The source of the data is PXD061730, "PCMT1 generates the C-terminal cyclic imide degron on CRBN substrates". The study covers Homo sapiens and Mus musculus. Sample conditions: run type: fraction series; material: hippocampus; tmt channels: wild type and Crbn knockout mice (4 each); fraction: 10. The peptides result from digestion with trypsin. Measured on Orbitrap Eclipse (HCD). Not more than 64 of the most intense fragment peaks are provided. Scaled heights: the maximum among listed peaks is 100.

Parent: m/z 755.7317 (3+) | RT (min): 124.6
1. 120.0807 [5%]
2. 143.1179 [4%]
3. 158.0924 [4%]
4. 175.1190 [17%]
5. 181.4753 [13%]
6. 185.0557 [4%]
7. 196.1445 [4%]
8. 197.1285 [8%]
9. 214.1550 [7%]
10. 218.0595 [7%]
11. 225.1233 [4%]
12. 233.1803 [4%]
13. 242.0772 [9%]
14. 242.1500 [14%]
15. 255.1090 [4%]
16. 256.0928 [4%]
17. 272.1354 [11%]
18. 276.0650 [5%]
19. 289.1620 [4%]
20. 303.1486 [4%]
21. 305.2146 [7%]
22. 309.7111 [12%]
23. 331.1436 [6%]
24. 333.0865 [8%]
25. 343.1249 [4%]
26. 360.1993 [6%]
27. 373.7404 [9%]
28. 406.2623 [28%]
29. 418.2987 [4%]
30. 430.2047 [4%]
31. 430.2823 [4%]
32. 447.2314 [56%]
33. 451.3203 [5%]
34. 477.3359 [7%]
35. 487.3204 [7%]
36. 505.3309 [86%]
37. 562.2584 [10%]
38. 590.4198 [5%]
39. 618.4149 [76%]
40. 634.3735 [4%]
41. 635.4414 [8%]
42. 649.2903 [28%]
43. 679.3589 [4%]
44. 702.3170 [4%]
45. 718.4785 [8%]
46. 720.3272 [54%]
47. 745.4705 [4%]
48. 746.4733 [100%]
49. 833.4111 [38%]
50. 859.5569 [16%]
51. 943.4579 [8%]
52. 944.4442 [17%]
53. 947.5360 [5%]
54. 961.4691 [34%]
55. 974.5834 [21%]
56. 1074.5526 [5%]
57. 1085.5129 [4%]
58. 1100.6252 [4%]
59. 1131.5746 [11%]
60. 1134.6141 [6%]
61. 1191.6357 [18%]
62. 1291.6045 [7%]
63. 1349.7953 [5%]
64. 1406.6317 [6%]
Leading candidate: (tmtpro)-TVLQIDC(cam)GIQLASDSANR
Assignment confidence: 99%
Modifications: a TMTpro tag on the N-terminus and carbamidomethylation on C7; Calculated mass: 2264.1755 Da; Share of listed intensity explained: 84%; Bonds covered: 17 of 17; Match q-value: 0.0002; From protein: Sperm-associated antigen 1 (Spag1, Q80ZX8); Protein positions: 531-548; Observed mass: 2264.173 Da; Residues whose order the peaks leave open: none
Marked peaks: [(175.1190, "y1"), (289.1620, "y2"), (360.1993, "y3"), (447.2314, "y4"), (562.2584, "y5"), (649.2903, "y6"), (720.3272, "y7"), (833.4111, "y8"), (961.4691, "y9"), (1074.5526, "y10"), (1131.5746, "y11"), (1291.6045, "y12"), (1406.6317, "y13"), (406.2623, "b1"), (505.3309, "b2"), (618.4149, "b3"), (746.4733, "b4"), (859.5569, "b5"), (974.5834, "b6"), (1134.6141, "b7"), (1191.6357, "b8"), (158.0924, "y1-NH3"), (272.1354, "y2-NH3"), (430.2047, "y4-NH3"), (702.3170, "y7-H2O"), (943.4579, "y9-H2O"), (944.4442, "y9-NH3"), (487.3204, "b2-H2O"), (477.3359, "a2"), (590.4198, "a3"), (718.4785, "a4"), (214.1550, "LQ-CO internal"), (218.0595, "C(cam)G internal"), (242.1500, "LQ internal"), (276.0650, "DC(cam) internal"), (331.1436, "C(cam)GI internal"), (333.0865, "DC(cam)G internal"), (305.2146, "intact tag")]